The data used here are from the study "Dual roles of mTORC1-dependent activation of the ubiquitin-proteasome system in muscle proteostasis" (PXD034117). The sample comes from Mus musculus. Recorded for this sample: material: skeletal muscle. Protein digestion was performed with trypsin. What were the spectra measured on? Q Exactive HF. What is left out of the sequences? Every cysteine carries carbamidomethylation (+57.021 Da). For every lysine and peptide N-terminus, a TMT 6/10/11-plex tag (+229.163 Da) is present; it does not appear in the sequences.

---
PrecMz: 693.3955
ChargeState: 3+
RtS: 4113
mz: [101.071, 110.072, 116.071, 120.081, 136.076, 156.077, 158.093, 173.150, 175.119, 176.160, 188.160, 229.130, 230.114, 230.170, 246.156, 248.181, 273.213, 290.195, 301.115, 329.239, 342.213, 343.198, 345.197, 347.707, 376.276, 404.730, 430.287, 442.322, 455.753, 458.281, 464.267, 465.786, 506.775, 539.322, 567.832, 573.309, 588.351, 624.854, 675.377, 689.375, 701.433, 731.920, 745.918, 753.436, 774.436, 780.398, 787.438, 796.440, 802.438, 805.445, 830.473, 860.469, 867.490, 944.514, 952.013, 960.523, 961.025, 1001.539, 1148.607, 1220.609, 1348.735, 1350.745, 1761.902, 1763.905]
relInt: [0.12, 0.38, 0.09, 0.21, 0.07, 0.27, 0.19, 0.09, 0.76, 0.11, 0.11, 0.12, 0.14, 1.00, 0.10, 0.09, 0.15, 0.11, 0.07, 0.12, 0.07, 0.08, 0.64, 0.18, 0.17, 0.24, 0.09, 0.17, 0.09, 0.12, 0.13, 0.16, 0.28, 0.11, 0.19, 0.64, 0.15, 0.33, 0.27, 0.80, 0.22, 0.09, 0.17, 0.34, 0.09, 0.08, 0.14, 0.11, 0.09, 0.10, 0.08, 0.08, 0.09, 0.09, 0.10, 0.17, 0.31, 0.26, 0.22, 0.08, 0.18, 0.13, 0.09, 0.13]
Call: DIDKFGNEITQLAR
Match confidence: 99%
Other possibilities: nothing close
Modified residues: only the fixed ones
Calculated mass: 2077.1573 Da
Share of listed intensity explained: 63%
Backbone bonds with an ion: 13 of 13
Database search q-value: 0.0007
From protein: Nuclear protein localization protein 4 homolog (Nploc4, P60670)
Position in protein: 428-441
Protein's organism: Mus musculus
Precursor neutral mass: 2077.165 Da
Ions assigned: y1 +R (175.119), y2 +A (246.156), y5 +TQL (588.351), y6 +I (701.433), y7 +E (830.473), y8 +N (944.514), y9 +G (1001.539), y10 +F (1148.607), y11++ +K (753.436), y13++ +ID (867.490), b1 +D (345.197), b2 +I (458.281), b3 +D (573.309), b4++ +K (465.786), b5++ +F (539.322), b6++ +G (567.832), b7++ +N (624.854), b8++ +E (689.375), b9++ +I (745.918), b10++ +T (796.440), b11++ +Q (860.469), y1-NH3 (158.093), y2-NH3 (229.130), y3-NH3 (342.213), y12-NH3++ (802.438), b10-H2O++ (787.438), a2 (430.287), TQ internal (230.114), GNE internal (301.115), ITQ internal (343.198), Imm-Q (101.071), Imm-F (120.081), cleaved tag (230.170)